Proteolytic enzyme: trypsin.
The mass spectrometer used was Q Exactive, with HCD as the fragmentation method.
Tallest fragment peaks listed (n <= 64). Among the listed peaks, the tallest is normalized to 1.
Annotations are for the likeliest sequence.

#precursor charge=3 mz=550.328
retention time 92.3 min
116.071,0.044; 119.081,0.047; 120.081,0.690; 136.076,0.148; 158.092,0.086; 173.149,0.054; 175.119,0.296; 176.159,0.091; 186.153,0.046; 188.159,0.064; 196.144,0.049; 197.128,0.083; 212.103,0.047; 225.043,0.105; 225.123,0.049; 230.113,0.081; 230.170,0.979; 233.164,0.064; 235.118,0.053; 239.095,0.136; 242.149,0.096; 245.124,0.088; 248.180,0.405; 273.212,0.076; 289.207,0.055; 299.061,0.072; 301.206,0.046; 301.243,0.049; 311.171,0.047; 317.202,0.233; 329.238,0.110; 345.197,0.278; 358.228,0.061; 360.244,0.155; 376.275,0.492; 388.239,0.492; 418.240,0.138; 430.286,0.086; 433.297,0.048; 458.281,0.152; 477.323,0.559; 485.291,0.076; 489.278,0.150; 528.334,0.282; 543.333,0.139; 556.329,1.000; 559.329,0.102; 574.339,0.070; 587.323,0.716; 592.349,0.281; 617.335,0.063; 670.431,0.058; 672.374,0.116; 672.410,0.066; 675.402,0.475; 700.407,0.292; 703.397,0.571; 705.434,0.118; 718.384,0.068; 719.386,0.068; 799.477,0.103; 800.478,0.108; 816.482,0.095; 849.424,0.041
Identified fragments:
376.275	y1
477.323	y2
592.349	y3
705.434	y4
317.202	b1
388.239	b2
485.291	b3
556.329	b4
703.397	b5
816.482	b6
574.339	y3-H2O
289.207	a1
360.244	a2
528.334	a4
675.402	a5
242.149	int. IQ
120.081	immonium F
230.170	cleaved tag
Sequence: [+229.1629]-SAPAFIQLDTK[+229.1629]
How sure: confident
Runners-up: -
Modified residues: a TMT 6/10/11-plex tag on the N-terminus and a TMT 6/10/11-plex tag on K11
Chemical formula: C70[13C]8H127N15[15N]2O21
Monoisotopic mass: 1647.9602 Da
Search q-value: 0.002
Order not fixed by the main ion series: none